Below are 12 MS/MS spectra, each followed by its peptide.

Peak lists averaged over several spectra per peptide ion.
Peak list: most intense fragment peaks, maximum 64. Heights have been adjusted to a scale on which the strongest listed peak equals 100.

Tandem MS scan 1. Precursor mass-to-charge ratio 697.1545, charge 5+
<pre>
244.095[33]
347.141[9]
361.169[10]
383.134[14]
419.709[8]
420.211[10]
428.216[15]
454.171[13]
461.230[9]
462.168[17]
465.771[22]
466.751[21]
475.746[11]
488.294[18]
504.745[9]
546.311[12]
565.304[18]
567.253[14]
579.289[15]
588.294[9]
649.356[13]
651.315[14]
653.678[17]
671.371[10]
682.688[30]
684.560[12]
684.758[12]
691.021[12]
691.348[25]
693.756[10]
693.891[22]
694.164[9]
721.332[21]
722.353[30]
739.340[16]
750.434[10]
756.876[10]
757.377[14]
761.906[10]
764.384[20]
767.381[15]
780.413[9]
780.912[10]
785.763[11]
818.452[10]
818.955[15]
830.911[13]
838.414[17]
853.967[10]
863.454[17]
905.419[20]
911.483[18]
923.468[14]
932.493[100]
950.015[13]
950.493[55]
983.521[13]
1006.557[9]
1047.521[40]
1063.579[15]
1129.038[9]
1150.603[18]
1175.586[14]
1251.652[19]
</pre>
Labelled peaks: 465.77 = y7²⁺; 693.89 = y11²⁺; 750.43 = y12²⁺ +I; 818.96 = y13²⁺ +H; 546.31 = y13³⁺; 950.02 = y15²⁺ +FD; 1006.56 = y16²⁺ +I; 671.37 = y16³⁺; 785.76 = y19³⁺ +TEI; 693.76 = parent-NH3⁵⁺
First choice: M(ox)HEHATKFETEIIFDHINKVDLQNRPFR - 90%
Mods: oxidation on M1

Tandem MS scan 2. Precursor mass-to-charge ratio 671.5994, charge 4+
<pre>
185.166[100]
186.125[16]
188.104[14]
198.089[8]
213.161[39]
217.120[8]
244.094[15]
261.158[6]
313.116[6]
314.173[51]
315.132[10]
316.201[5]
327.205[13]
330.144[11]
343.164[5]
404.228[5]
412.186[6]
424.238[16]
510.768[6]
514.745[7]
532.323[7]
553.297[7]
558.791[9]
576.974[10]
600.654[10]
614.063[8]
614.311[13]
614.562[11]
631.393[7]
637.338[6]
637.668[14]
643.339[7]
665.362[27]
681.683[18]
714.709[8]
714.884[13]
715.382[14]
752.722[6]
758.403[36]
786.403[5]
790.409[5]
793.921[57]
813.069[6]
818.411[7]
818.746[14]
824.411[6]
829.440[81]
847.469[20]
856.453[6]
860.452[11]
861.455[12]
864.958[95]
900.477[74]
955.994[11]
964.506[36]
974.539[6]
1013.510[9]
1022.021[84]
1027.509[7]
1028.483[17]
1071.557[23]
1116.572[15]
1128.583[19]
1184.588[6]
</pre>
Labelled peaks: 404.23 = y3 +QTR; 532.32 = y4 +K; 631.39 = y5 +V; 316.20 = y5²⁺; 847.47 = y7 +SE; 424.24 = y7²⁺; 1116.57 = y10 +PGD; 558.79 = y10²⁺; 714.88 = y13²⁺ +GRV; 758.40 = y14²⁺ +S; 793.92 = y15²⁺ +A; 829.44 = y16²⁺ +A; 553.30 = y16³⁺; 864.96 = y17²⁺ +A; 576.97 = y17³⁺; 900.48 = y18²⁺ +A; 600.65 = y18³⁺; 964.51 = y19²⁺ +Q; 643.34 = y19³⁺; 1022.02 = y20²⁺ +D; 681.68 = y20³⁺; 1071.56 = y21²⁺ +V; 714.71 = y21³⁺; 1128.58 = y22²⁺ +N; 752.72 = y22³⁺; 786.40 = y23³⁺ +T; 824.41 = y24³⁺ +N; 213.16 = b2 +LV; 327.21 = b3 +N; 861.46 = b18²⁺; 856.45 = y17-NH3²⁺; 955.99 = y19-NH3²⁺; 1013.51 = y20-NH3²⁺; 185.17 = a2; 244.09 = int. DQ; 315.13 = int. DQA; 330.14 = int. NTN; 343.16 = int. VDQ; 715.38 = y13²⁺+i
First choice: LVNTNVDQAAAASGRVPGDSEVKQTR - 99%
Mods: none

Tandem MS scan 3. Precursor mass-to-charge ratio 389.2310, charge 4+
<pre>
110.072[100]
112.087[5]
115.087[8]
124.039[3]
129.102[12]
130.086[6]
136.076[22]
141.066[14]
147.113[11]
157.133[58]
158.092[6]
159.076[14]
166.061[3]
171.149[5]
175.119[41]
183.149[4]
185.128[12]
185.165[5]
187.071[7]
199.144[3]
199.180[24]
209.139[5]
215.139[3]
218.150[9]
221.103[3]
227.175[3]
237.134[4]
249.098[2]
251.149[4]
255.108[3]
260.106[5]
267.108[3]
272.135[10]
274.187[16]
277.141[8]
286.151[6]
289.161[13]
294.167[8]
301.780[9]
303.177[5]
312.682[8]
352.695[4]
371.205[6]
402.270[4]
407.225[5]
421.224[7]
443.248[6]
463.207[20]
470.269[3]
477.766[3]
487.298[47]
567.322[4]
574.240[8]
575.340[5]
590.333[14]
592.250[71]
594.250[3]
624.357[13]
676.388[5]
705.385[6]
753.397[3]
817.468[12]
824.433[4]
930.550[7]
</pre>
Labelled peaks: 175.12 = y1 +R; 289.16 = y2 +N; 487.30 = y4 +VV; 624.36 = y5 +H; 312.68 = y5²⁺; 753.40 = y6 +E; 824.43 = y7 +A; 443.25 = y11³⁺; 227.18 = b2 +LL; 930.55 = b8; 158.09 = y1-NH3; 272.14 = y2-NH3; 371.21 = y3-NH3; 470.27 = y4-NH3; 199.18 = a2; 110.07 = imm H; 112.09 = imm R-NH3
First choice: LLHRPLAEHVVNR - 99%
Mods: none

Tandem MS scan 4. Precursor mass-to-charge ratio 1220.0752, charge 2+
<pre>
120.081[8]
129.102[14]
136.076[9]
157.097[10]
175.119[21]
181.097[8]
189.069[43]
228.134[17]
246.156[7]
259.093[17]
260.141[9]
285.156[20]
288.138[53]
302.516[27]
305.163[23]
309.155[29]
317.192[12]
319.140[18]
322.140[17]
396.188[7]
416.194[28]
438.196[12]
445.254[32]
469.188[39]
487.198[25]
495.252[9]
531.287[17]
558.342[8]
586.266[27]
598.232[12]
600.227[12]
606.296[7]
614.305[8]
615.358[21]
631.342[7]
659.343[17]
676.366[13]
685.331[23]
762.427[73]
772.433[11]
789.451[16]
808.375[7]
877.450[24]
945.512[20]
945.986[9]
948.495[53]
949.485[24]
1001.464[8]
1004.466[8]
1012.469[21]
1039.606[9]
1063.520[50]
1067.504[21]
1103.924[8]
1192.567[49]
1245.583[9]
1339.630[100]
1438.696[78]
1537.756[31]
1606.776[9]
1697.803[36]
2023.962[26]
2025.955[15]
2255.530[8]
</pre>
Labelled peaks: 175.12 = y1 +R; 246.16 = y2 +A; 317.19 = y3 +A; 445.25 = y4 +Q; 558.34 = y5 +I; 615.36 = y6 +G; 762.43 = y7 +F; 877.45 = y8 +D; 948.50 = y9 +A; 1063.52 = y10 +D; 1192.57 = y11 +E; 1339.63 = y12 +F; 1438.70 = y13 +V; 1537.76 = y14 +V; 1697.80 = y15 +C(cam); 2023.96 = y18 +PTQ; 1012.47 = y18²⁺; 189.07 = b2 +MG; 288.14 = b3 +V; 416.19 = b4 +Q; 614.31 = b6 +PT; 1001.46 = b9 +QC(cam)V; 1067.50 = y19-H2O²⁺; 260.14 = a3; 129.10 = int. GV-CO; 157.10 = int. GV; 228.13 = int. VQ; 285.16 = int. GVQ; 487.20 = int. PTQC(cam); 586.27 = int. PTQC(cam)V; 685.33 = int. PTQC(cam)VV; 120.08 = imm F; 949.49 = y9+i
First choice: MGVQPTQC(cam)VVFEDADFGIQAAR - 99%
Mods: carbamidomethylation on C8

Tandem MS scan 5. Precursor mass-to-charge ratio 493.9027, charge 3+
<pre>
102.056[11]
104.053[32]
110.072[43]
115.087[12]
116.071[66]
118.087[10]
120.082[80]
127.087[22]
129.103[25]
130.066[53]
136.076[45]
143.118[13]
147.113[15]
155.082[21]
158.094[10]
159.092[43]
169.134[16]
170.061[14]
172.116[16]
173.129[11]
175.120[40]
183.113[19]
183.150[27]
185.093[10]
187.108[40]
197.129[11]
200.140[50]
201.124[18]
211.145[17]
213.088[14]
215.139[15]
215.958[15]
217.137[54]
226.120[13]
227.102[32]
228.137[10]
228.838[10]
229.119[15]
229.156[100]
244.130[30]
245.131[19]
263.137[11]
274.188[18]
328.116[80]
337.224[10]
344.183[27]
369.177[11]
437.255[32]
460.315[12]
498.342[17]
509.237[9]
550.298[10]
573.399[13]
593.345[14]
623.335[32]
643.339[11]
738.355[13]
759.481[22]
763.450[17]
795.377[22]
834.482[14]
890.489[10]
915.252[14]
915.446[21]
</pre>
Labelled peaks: 175.12 = y1 +R; 274.19 = y2 +V; 437.26 = y3 +Y; 623.34 = y4 +W; 738.36 = y5 +D; 795.38 = y6 +G; 245.13 = b2 +ML; 158.09 = y1-NH3; 217.14 = a2; 328.12 = int. PDD; 104.05 = imm M; 136.08 = imm Y; 159.09 = imm W
First choice: MLPDDIGDWYVR - 99%
Mods: none

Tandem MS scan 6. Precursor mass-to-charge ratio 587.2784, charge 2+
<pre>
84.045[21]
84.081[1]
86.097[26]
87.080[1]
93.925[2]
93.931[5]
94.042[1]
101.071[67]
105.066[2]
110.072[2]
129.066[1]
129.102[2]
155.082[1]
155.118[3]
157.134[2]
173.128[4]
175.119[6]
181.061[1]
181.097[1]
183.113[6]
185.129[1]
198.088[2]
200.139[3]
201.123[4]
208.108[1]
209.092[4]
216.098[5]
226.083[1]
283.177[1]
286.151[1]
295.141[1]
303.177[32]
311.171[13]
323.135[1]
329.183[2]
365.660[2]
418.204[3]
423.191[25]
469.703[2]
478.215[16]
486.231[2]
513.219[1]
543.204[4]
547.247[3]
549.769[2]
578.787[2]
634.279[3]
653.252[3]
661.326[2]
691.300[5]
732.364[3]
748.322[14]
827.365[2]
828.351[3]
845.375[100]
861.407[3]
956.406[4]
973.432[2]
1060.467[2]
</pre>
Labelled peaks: 175.12 = y1 +R; 303.18 = y2 +Q; 418.20 = y3 +D; 547.25 = y4 +E; 634.28 = y5 +S; 691.30 = y6 +G; 748.32 = y7 +G; 845.38 = y8 +P; 423.19 = y8²⁺; 973.43 = y9 +Q; 1060.47 = y10 +S; 201.12 = b2 +LS; 329.18 = b3 +Q; 286.15 = y2-NH3; 365.66 = y7-H2O²⁺; 827.37 = y8-H2O; 828.35 = y8-NH3; 956.41 = y9-NH3; 478.22 = y9-H2O²⁺; 183.11 = b2-H2O; 311.17 = b3-H2O; 173.13 = a2; 155.08 = int. PG; 198.09 = int. SQ-H2O; 216.10 = int. SQ; 543.20 = int. PGGSED; 84.05 = imm E-H2O; 86.10 = imm L/I; 101.07 = imm Q
First choice: LSQPGGSEDQR - 99%
Mods: none

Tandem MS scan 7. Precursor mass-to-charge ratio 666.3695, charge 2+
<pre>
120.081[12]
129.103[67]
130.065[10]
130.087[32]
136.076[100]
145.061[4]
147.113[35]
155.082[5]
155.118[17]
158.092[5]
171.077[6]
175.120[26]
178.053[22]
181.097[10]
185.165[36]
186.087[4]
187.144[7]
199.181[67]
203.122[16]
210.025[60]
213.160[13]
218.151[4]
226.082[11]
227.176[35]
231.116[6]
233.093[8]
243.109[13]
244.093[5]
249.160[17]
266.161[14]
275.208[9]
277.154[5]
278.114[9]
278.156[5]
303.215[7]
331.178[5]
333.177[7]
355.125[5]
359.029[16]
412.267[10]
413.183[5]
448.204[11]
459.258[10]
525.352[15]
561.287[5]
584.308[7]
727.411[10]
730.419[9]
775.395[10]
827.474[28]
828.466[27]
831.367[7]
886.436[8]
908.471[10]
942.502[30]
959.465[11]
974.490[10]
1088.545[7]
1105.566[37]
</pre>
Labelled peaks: 147.11 = y1 +K; 275.21 = y2 +K; 412.27 = y3 +H; 525.35 = y4 +L; 727.41 = y6 +SD; 828.47 = y7 +T; 942.50 = y8 +N; 1105.57 = y9 +Y; 227.18 = b2 +LL; 129.10 = y1-H2O; 130.09 = y1-NH3; 1088.55 = y9-NH3; 584.31 = b10-H2O²⁺; 199.18 = a2; 249.16 = int. LY-CO; 266.16 = int. HK; 277.15 = int. LY; 278.11 = int. YN; 136.08 = imm Y
First choice: LLYNTSDLHKK - 99%
Mods: none

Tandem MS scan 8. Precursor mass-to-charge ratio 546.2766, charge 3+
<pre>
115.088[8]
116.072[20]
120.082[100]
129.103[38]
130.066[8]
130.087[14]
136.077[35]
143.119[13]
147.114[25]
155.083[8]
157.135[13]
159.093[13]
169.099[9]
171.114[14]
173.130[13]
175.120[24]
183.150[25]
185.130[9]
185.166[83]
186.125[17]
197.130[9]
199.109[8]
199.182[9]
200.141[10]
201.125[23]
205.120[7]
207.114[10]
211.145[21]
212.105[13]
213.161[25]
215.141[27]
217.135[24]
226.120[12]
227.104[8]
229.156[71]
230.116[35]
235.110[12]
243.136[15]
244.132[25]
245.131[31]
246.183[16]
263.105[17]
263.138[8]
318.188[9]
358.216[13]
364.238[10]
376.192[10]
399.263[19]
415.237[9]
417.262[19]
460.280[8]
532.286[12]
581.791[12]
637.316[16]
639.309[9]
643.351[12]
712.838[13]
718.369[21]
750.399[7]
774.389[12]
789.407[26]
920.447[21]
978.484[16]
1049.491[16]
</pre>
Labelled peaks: 147.11 = y1 +K; 417.26 = y3 +NR; 532.29 = y4 +D; 718.37 = y5 +W; 789.41 = y6 +A; 920.45 = y7 +M; 1049.49 = y8 +E; 581.79 = y9²⁺ +I; 639.31 = y10²⁺ +D; 712.84 = y11²⁺ +F; 213.16 = b2 +LV; 129.10 = y1-H2O; 130.09 = y1-NH3; 185.17 = a2; 376.19 = int. FDI; 120.08 = imm F; 159.09 = imm W
First choice: LVFDIEMAWDNRK - 99%
Mods: none

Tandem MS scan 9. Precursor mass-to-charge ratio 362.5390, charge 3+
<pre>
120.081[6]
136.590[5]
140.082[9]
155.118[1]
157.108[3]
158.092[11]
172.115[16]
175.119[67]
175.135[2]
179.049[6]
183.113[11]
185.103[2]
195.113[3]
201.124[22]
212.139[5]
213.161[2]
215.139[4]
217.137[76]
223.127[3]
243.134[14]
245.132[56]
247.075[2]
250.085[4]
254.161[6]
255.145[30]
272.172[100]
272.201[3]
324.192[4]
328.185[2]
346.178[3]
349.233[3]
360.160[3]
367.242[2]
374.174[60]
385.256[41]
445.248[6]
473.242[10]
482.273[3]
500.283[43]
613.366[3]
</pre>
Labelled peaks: 175.12 = y1 +R; 272.17 = y2 +P; 136.59 = y2²⁺; 385.26 = y3 +I; 500.28 = y4 +D; 613.37 = y5 +L; 245.13 = b2 +ML; 374.17 = b3 +E; 473.24 = b4 +V; 157.11 = y1-H2O; 158.09 = y1-NH3; 254.16 = y2-H2O; 255.15 = y2-NH3; 367.24 = y3-H2O; 482.27 = y4-H2O; 217.14 = a2; 346.18 = a3; 445.25 = a4; 213.16 = int. VL; 215.14 = int. LE-CO; 243.13 = int. LE; 328.19 = int. VLD
First choice: MLEVLDIPR - 99%
Mods: none

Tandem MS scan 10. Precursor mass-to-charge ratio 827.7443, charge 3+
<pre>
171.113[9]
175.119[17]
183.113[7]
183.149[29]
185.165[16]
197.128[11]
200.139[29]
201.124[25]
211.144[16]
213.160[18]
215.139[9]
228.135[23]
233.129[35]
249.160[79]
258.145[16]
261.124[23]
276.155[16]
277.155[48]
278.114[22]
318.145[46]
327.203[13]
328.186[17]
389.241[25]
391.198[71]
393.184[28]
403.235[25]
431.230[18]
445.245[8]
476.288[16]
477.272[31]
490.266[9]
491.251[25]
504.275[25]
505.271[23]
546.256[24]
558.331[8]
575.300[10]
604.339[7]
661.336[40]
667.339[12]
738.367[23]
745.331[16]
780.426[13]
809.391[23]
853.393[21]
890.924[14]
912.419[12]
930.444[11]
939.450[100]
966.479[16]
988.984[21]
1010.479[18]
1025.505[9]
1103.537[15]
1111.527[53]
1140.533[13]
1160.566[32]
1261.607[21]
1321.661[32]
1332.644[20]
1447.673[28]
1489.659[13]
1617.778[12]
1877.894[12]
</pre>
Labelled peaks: 276.16 = y2 +EK; 389.24 = y3 +L; 575.30 = y5 +AD; 738.37 = y6 +Y; 853.39 = y7 +D; 966.48 = y8 +I; 1103.54 = y9 +H; 1160.57 = y10 +G; 1261.61 = y11 +T; 1332.64 = y12 +A; 1447.67 = y13 +D; 1617.78 = y15 +GI; 809.39 = y15²⁺; 890.92 = y16²⁺ +Y; 1877.89 = y17 +P; 939.45 = y17²⁺; 988.98 = y18²⁺ +V; 277.16 = b2 +LY; 505.27 = b4 +N(deam)I; 604.34 = b5 +V; 1321.66 = b12; 258.15 = y2-H2O; 930.44 = y17-H2O²⁺; 249.16 = a2; 477.27 = a4; 171.11 = int. GI; 185.17 = int. IV-CO; 197.13 = int. VP; 213.16 = int. IV; 233.13 = int. PY-CO; 261.12 = int. PY; 318.15 = int. PYG; 328.19 = int. N(deam)IV; 431.23 = int. PYGI; 491.25 = int. YN(deam)IV; 546.26 = int. PYGID
First choice: LYN(deam)IVPYGIDATGHIDYADLEK - 99%
Mods: deamidation on N3

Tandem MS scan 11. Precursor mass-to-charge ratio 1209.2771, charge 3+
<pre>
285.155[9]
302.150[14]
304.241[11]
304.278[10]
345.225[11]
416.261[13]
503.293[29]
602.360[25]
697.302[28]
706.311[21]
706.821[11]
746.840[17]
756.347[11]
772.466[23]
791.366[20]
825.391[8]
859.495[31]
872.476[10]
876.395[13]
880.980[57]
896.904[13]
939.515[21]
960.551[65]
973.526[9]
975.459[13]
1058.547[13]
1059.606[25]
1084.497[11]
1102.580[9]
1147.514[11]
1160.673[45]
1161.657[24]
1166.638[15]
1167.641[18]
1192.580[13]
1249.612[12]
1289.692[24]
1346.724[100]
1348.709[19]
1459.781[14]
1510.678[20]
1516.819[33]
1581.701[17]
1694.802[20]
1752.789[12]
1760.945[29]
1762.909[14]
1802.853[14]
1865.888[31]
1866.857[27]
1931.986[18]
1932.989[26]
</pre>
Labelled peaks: 345.23 = y3 +LGR; 416.26 = y4 +A; 503.29 = y5 +S; 602.36 = y6 +V; 772.47 = y8 +GI; 859.50 = y9 +S; 960.55 = y10 +T; 1059.61 = y11 +V; 1160.67 = y12 +T; 1289.69 = y13 +E; 1346.72 = y14 +G; 1459.78 = y15 +L; 1516.82 = y16 +G; 1760.95 = y18 +PF; 880.98 = y18²⁺; 1931.99 = y20 +GN; 1058.55 = y22²⁺ +AI; 876.40 = b8; 975.46 = b9 +V; 1147.51 = b11 +GD; 706.31 = b13²⁺ +YT; 1510.68 = b14 +V; 1581.70 = b15 +A; 791.37 = b15²⁺; 1694.80 = b16 +I; 1865.89 = b18 +GN; 872.48 = y18-NH3²⁺; 697.30 = b13-H2O²⁺; 746.84 = b14-H2O²⁺; 285.16 = int. IGN; 302.15 = int. PFG; 706.82 = b13²⁺+i; 1161.66 = y12+i; 1932.99 = y20+i
First choice: M(ox)ADSDALRVGDYTVAIGNPFGLGETVTSGIVSALGR - 99%
Mods: oxidation on M1

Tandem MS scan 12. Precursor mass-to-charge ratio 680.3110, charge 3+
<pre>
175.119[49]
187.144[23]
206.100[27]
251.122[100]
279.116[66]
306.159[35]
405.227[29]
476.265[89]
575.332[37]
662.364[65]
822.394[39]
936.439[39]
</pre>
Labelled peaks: 175.12 = y1 +R; 306.16 = y2 +M; 405.23 = y3 +V; 476.27 = y4 +A; 575.33 = y5 +V; 662.36 = y6 +S; 822.39 = y7 +C(cam); 936.44 = y8 +N; 279.12 = b2 +MF; 251.12 = a2
First choice: MFIGFDYGTANC(cam)SVAVMR - 99%
Mods: carbamidomethylation on C12

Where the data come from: The sample under study is from Escherichia coli. Peptides were fragmented with HCD.